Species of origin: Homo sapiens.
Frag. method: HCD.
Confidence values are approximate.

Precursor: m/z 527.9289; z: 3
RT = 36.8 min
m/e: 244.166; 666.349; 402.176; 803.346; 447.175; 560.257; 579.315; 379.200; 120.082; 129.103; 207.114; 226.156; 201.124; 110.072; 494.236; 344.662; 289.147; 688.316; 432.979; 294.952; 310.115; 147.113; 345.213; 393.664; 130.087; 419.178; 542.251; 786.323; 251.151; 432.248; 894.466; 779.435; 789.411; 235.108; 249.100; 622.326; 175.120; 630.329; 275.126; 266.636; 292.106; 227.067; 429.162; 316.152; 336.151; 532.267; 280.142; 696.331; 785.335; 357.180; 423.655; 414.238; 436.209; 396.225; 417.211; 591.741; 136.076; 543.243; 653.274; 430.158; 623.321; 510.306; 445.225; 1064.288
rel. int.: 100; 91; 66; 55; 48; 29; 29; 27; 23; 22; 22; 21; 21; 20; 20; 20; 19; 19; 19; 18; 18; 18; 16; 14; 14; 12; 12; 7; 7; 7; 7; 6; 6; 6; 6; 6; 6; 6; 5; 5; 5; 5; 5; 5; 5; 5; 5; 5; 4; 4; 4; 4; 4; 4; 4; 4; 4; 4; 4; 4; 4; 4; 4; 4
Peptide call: N[Deamidated]GHHLQDISFSTPK
Posterior probability: 0.99
Monoisotopic mass: 1580.7583 Da
Precursor error: +4.1 ppm
Bond coverage: 11 of 13
Source protein: Lebercilin (LCA5, Q86VQ0)
Position in protein: 520-533
Organism: Homo sapiens
Observed mass: 1580.765 Da
Stretches of unproven order: N1-H3
Peaks accounted for:
mz,ion
110.07,Imm-H
120.08,Imm-F
129.10,y1-H2O
130.09,y1-NH3
147.11,y1
201.12,int(IS)
207.11,int(SF-CO)
226.16,y2-H2O
235.11,int(SF)
244.17,y2
251.15,int(HL)
275.13,int(HH)
292.11,b3-H2O
310.12,b3
316.15,int(DIS)
336.15,b6-NH3^2
344.66,b6^2
345.21,y3
357.18,int(LQD)
393.66,b7-NH3^2
402.18,b7^2
414.24,y4-H2O
419.18,a4
429.16,b4-H2O
432.25,y4
447.18,b4
494.24,int(HLQD)
532.27,a5
542.25,b5-H2O
560.26,b5
579.32,y5
666.35,y6
688.32,b6
779.44,y7
785.34,b7-H2O
786.32,b7-NH3
803.35,b7
894.47,y8